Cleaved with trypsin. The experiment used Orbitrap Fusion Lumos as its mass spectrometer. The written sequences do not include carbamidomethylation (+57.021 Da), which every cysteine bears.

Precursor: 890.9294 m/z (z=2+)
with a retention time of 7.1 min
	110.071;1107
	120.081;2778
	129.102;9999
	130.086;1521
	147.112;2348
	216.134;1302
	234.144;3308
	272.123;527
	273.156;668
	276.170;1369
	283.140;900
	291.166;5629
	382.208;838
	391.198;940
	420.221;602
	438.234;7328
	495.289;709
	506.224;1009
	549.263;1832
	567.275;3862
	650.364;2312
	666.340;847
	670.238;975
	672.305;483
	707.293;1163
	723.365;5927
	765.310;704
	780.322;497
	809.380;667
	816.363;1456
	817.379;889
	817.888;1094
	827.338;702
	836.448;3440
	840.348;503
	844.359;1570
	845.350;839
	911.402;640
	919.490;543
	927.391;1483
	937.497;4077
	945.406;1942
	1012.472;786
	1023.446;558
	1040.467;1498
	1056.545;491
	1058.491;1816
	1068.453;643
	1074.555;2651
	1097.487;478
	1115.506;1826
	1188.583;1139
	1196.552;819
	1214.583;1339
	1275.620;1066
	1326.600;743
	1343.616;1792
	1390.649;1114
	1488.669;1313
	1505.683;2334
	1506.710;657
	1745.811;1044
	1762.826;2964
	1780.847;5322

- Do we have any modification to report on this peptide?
  None to report.

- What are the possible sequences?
  FKDDSNHTIGVEFGSK (confidence 0.99)

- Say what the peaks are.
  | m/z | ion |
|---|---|
| 147.112 | y1 |
| 234.144 | y2 |
| 291.166 | y3 |
| 438.234 | y4 |
| 567.275 | y5 |
| 666.340 | y6 |
| 723.365 | y7 |
| 836.448 | y8 |
| 937.497 | y9 |
| 1074.555 | y10 |
| 1188.583 | y11 |
| 1275.620 | y12 |
| 1390.649 | y13 |
| 1505.683 | y14 |
| 817.379 | y15²⁺ |
| 276.170 | b2 |
| 391.198 | b3 |
| 506.224 | b4 |
| 707.293 | b6 |
| 844.359 | b7 |
| 945.406 | b8 |
| 1058.491 | b9 |
| 1115.506 | b10 |
| 1214.583 | b11 |
| 1343.616 | b12 |
| 672.305 | b12²⁺ |
| 129.102 | y1-H2O |
| 130.086 | y1-NH3 |
| 216.134 | y2-H2O |
| 273.156 | y3-H2O |
| 420.221 | y4-H2O |
| 549.263 | y5-H2O |
| 919.490 | y9-H2O |
| 1056.545 | y10-H2O |
| 1488.669 | y14-NH3 |
| 827.338 | b7-NH3 |
| 927.391 | b8-H2O |
| 1040.467 | b9-H2O |
| 1097.487 | b10-H2O |
| 1196.552 | b11-H2O |
| 1326.600 | b12-NH3 |
| 816.363 | a7 |
| 1780.847 | precursor |
| 110.071 | immonium H |
| 120.081 | immonium F |
| 817.888 | y15²⁺+i |

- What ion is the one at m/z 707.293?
  The peak at m/z 707.293 is the ion b6, which here means the first 6 residues (FKDDSN), charge 1+.

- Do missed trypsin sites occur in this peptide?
  Uncut after K2; total 1.

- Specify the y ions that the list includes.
  y1, y2, y3, y4, y5, y6, y7, y8, y9, y10, y11, y12, y13, y14 and y15.

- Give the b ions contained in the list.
  b2, b3, b4, b6, b7, b8, b9, b10, b11 and b12.